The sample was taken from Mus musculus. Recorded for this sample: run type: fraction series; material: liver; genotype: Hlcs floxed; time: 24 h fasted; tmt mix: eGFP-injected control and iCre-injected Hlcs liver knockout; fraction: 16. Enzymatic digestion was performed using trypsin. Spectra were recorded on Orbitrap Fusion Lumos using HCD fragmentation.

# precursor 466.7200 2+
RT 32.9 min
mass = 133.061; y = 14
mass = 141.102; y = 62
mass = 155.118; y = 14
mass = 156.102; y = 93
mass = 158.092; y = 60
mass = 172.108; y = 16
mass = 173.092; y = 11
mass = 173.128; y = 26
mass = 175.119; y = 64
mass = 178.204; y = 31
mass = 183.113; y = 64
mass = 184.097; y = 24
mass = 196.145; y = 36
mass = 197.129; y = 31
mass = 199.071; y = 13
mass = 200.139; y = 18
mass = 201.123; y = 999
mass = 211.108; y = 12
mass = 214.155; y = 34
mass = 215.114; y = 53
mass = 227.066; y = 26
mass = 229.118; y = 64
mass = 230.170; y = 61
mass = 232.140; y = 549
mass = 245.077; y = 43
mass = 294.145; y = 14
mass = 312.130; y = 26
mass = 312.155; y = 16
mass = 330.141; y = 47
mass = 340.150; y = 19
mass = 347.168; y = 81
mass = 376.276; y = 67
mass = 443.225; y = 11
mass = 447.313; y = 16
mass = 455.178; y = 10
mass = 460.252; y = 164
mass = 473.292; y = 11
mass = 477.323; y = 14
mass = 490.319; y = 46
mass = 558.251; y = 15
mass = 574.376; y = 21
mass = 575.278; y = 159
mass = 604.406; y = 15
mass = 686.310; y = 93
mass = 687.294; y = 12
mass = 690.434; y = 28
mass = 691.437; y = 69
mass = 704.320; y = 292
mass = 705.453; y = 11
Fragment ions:
175.119  y1
232.140  y2
347.168  y3
460.252  y4
575.278  y5
704.320  y6
229.118  b2
158.092  y1-NH3
215.114  y2-NH3
330.141  y3-NH3
443.225  y4-NH3
558.251  y5-NH3
686.310  y6-H2O
687.294  y6-NH3
211.108  b2-H2O
340.150  b3-H2O
455.178  b4-H2O
201.123  a2
227.066  internal ED-H2O
245.077  internal ED
Best hit: DIEDLDGR, 99%
Theoretical neutral mass: 931.4247 Da; Matched intensity: 75%; Bond coverage: 6 of 7; Taxon: Mus musculus; Observed mass: 931.425 Da; Order not fixed by the main ion series: D1-I2